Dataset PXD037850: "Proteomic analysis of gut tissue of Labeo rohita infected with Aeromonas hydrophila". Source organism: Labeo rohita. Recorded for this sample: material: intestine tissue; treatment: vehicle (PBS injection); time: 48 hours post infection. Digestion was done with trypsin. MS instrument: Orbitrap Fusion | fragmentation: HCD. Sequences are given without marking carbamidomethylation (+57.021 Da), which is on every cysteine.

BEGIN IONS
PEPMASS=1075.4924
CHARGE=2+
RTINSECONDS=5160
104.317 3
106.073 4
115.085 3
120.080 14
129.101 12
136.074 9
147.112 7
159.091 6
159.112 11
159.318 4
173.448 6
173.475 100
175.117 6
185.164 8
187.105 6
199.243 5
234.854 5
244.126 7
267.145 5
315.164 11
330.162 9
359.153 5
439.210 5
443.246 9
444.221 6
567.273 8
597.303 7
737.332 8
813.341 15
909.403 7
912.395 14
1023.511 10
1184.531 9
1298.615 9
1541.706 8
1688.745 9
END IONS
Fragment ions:
147.112  y1 +K
439.210  y3 +YE
567.273  y4 +Q
813.341  y6 +MD
912.395  y7 +V
1688.745  y14
187.105  b2 +SV
244.126  b3 +G
315.164  b4 +A
129.101  y1-H2O
909.403  y15-H2O 2+
444.221  b5-H2O
159.112  a2
120.080  F immonium
136.074  Y immonium
Best match: SVGAFFDENGTLVMDQYEK
Match confidence: 0.99
PTMs: none; Explained intensity: 39%; Measured neutral mass: 2148.970 Da